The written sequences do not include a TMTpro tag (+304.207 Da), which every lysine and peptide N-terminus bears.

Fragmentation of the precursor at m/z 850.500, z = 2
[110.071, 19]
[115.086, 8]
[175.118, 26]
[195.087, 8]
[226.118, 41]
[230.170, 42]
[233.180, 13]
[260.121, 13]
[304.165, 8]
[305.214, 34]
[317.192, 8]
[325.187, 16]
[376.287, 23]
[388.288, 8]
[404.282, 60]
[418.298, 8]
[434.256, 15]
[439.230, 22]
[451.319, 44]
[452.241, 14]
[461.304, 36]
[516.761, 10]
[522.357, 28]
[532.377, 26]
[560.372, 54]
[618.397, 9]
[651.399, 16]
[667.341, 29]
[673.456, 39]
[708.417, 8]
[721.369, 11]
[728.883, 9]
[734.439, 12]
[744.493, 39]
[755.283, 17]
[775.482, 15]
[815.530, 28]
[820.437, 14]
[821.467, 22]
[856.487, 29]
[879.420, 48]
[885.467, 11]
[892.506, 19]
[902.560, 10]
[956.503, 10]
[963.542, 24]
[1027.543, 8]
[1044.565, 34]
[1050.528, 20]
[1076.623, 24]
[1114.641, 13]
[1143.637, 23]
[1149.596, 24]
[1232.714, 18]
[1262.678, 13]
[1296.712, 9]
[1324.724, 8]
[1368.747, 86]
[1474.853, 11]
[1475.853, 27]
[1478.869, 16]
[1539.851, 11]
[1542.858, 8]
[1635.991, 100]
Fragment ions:
404.282	b1
560.372	b3
451.319	y1
673.456	b4
744.493	b5
461.304	b2
305.214	intact tag
522.357	y2
815.530	b6
532.377	a3
1076.623	y8-64
963.542	y7-64
376.287	a1
821.467	y5-64
892.506	y6-64
1232.714	y10-64
651.399	y3
1114.641	b9-64
734.439	y4-64
885.467	y5
902.560	b7
956.503	y6
1296.712	y10
1027.543	y7
Top candidate: VGVLAASM[Oxidation]EAK
Probability: 99%
PTMs: oxidation on M8
Theoretical neutral mass: 1698.9835 Da
Explained intensity: 42%
Bonds covered: 10 of 10
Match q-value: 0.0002
Protein match: LIM domain and actin-binding protein 1 (Lima1, Q9ERG0)
Taxon: Mus musculus
Observed mass: 1698.985 Da
Order not fixed by the main ion series: none

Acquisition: Organism(s): Mus musculus. Sample details: strain: C57BL/6J; genotype: wild type; mixed in run: ages 6, 15, 24 and 30 months. Proteolysis: trypsin. Instrument of acquisition: Orbitrap Fusion Lumos.